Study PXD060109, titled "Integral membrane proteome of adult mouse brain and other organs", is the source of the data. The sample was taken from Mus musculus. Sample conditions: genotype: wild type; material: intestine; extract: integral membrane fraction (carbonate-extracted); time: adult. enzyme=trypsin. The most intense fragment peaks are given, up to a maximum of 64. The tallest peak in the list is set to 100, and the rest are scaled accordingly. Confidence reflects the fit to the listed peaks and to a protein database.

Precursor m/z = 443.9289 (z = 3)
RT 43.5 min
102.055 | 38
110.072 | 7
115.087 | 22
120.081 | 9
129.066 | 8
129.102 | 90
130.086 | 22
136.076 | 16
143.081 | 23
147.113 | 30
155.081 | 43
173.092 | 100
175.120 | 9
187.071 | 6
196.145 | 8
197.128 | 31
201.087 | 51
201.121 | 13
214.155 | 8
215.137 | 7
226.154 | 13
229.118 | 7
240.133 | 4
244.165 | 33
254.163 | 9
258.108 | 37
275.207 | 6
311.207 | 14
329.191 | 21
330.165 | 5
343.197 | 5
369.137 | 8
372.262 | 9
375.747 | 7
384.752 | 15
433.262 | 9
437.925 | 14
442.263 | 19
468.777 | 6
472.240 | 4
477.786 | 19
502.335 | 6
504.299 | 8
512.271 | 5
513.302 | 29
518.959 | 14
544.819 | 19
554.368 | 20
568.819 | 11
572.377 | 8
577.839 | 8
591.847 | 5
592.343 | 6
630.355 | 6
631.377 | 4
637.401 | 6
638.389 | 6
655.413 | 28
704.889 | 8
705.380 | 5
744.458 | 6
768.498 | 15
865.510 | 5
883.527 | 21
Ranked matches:
  QISEKLENIKK - strong, 90%
Elemental formula: C58H104N16O19; Calculated mass: 1328.7664 Da; Intensity explained: 24%; Cleavages seen: 6 of 10; Taxon: Mus musculus; Precursor neutral mass: 1328.765 Da; Stretches of unproven order: Q1-I2, S3-K5, N8-I9
Peak annotations:
102.055 | 38 = immonium E
110.072 | 7 = unassigned
115.087 | 22 = unassigned
120.081 | 9 = unassigned
129.066 | 8 = unassigned
129.102 | 90 = y(1)-18
130.086 | 22 = y(1)-17
136.076 | 16 = unassigned
143.081 | 23 = unassigned
147.113 | 30 = y(1)
155.081 | 43 = unassigned
173.092 | 100 = unassigned
175.120 | 9 = unassigned
187.071 | 6 = unassigned
196.145 | 8 = unassigned
197.128 | 31 = unassigned
201.087 | 51 = unassigned
201.121 | 13 = unassigned
214.155 | 8 = a(2)
215.137 | 7 = unassigned
226.154 | 13 = unassigned
229.118 | 7 = unassigned
240.133 | 4 = unassigned
244.165 | 33 = unassigned
254.163 | 9 = unassigned
258.108 | 37 = unassigned
275.207 | 6 = y(2)
311.207 | 14 = unassigned
329.191 | 21 = unassigned
330.165 | 5 = unassigned
343.197 | 5 = unassigned
369.137 | 8 = unassigned
372.262 | 9 = unassigned
375.747 | 7 = unassigned
384.752 | 15 = unassigned
433.262 | 9 = unassigned
437.925 | 14 = prec-18(3+)
442.263 | 19 = unassigned
468.777 | 6 = unassigned
472.240 | 4 = unassigned
477.786 | 19 = unassigned
502.335 | 6 = y(4)
504.299 | 8 = unassigned
512.271 | 5 = unassigned
513.302 | 29 = unassigned
518.959 | 14 = unassigned
544.819 | 19 = y(9)(2+)
554.368 | 20 = unassigned
568.819 | 11 = unassigned
572.377 | 8 = unassigned
577.839 | 8 = unassigned
591.847 | 5 = unassigned
592.343 | 6 = b(10)(2+)
630.355 | 6 = unassigned
631.377 | 4 = y(5)
637.401 | 6 = unassigned
638.389 | 6 = unassigned
655.413 | 28 = unassigned
704.889 | 8 = unassigned
705.380 | 5 = unassigned
744.458 | 6 = y(6)
768.498 | 15 = unassigned
865.510 | 5 = unassigned
883.527 | 21 = unassigned